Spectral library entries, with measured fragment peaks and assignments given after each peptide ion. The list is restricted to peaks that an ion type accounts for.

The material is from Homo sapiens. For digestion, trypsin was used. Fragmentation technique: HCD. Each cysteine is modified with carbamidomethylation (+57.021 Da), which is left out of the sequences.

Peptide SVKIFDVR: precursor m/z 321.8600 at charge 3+
120.08 348 imm F
158.09 35 y1-NH3
159.11 542 a2
175.12 185 y1
187.11 89 b2
214.19 25 int KI-CO
215.10 14 int DV
228.17 34 int VK
242.19 22 int KI
257.16 42 y2-NH3
263.10 14 int FD
268.64 13 y4^2
274.19 999 y2
297.19 25 b3-H2O
315.20 27 b3
341.26 17 int VKI
372.19 15 y3-NH3
380.72 44 y6-NH3^2
389.21 216 y3
410.28 32 b4-H2O
428.29 94 b4
504.28 53 int KIFD
536.28 216 y4
649.37 264 y5
777.46 17 y6
Match probability: 99%